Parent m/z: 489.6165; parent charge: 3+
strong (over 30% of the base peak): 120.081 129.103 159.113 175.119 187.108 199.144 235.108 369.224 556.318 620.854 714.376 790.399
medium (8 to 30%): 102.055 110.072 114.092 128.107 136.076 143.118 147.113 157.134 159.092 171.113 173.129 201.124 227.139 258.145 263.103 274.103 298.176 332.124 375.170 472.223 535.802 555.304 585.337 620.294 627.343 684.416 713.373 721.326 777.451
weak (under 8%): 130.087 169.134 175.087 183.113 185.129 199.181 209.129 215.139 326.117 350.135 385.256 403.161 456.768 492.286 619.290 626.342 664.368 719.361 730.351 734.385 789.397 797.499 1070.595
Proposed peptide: [Acetyl]-ALAVSADLKPNGIR
Est. probability: 0.70
Runners-up: none in contention
Precursor neutral mass: 1465.828 Da
What each peak is:
m/z 175.119: y1
m/z 199.144: a2
m/z 209.129: b2-H2O
m/z 227.139: b2
m/z 258.145: int AVS
m/z 274.103: int SAD
m/z 298.176: b3
m/z 456.768: y8++
m/z 492.286: y9++
m/z 535.802: y10++
m/z 556.318: y5
m/z 585.337: y11++
m/z 620.854: y12++
m/z 684.416: y6
m/z 797.499: y7
m/z 1070.595: y10

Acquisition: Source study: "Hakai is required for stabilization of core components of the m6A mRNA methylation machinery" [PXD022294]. Organism(s): Drosophila melanogaster. Conditions of this sample: strain: S2R+; material: cells; genotype: control knockdown (lacZ dsRNA). Enzyme used for proteolysis: trypsin. Tandem mass spectra were obtained on Q Exactive Plus by means of HCD fragmentation.